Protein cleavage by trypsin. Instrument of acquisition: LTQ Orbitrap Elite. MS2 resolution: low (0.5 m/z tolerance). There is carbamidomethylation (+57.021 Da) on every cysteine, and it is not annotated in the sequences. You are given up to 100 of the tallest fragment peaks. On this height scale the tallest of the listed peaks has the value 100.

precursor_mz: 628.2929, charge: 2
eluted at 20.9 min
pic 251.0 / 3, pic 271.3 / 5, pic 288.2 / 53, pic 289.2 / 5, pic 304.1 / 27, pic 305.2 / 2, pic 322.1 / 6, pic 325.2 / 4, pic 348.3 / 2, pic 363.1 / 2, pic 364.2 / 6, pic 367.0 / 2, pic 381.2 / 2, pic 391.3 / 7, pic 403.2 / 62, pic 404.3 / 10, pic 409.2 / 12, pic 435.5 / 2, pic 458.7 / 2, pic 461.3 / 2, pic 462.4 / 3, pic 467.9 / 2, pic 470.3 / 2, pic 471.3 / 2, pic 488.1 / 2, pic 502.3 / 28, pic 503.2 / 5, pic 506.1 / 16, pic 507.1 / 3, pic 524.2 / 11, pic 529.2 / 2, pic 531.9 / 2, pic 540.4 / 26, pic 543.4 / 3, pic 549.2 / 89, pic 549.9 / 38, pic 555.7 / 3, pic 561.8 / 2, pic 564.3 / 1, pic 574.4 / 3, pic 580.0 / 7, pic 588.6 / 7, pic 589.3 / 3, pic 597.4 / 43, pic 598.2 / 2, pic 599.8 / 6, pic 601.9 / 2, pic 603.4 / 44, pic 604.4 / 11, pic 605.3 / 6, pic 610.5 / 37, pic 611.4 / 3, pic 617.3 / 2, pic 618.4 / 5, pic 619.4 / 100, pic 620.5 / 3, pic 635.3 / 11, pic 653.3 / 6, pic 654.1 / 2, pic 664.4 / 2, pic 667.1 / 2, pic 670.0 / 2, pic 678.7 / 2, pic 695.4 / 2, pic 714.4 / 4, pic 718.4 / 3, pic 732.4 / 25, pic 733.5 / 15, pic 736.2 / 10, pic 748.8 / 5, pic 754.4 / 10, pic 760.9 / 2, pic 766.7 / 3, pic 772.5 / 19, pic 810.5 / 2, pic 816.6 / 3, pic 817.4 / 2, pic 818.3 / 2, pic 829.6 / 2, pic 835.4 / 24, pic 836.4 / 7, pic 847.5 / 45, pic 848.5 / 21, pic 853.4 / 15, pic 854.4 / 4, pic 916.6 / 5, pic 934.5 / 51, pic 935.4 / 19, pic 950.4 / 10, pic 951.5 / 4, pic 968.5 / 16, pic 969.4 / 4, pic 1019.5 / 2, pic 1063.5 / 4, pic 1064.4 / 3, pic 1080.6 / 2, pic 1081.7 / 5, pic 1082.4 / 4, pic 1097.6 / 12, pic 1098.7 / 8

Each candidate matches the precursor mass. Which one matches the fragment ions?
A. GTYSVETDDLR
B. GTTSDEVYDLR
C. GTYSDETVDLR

Candidate C. Matched b and y ions by option: 15 for A, 9 for B and 20 for C.

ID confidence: 0.99
Peaks accounted for:
ion	m/z
precursor-H2O 2+	619.4
y(9) 2+	549.2
y(3)	403.2
y(2)	288.2
y(8)	934.5
y(7)	847.5
y(5)	603.4
y(4)	502.3
b(3)-H2O	304.1
y(9)-H2O 2+	540.4
y(6)	732.4
b(8)-H2O	835.4
y(7) isotope	848.5
y(8) isotope	935.4
b(5)-H2O	506.1
b(9)	968.5
b(8)	853.4
y(6) isotope	733.5
y(9)	1097.6
b(4)	409.2
b(6)-H2O	635.3
y(5) isotope	604.4
b(5)	524.2
y(3) isotope	404.3
b(9)-H2O	950.4
b(7)-H2O	736.2
b(7)	754.4
y(9) isotope	1098.7
b(8)-H2O isotope	836.4
b(4)-H2O	391.3
b(6)	653.3
b(3)	322.1
y(10) 2+	599.8
y(4) isotope	503.2
y(2)-NH3	271.3
b(10)-H2O	1063.5
b(9)-H2O isotope	951.5
b(9) isotope	969.4
y(6)-H2O	714.4
b(8) isotope	854.4
b(10)-H2O isotope	1064.4
b(5)-H2O isotope	507.1
y(9)-NH3	1080.6
b(6) isotope	654.1